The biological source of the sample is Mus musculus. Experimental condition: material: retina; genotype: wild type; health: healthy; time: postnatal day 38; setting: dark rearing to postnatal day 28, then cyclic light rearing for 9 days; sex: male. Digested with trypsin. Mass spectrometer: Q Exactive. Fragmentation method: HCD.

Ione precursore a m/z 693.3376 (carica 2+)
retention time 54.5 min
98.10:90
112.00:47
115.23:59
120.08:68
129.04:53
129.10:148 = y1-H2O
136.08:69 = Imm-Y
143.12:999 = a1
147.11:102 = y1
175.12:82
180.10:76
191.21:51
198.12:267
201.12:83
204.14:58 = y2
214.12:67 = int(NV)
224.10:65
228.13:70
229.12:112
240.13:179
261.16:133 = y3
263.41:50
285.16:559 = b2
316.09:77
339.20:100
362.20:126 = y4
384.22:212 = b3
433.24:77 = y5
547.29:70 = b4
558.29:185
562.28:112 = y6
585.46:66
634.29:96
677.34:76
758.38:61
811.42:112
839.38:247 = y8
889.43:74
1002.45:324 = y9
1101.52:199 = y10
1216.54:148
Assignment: [Carbamidomethyl]-INVYYNEATGGK
Conf.: 70%
Neutral mass: 1384.661 Da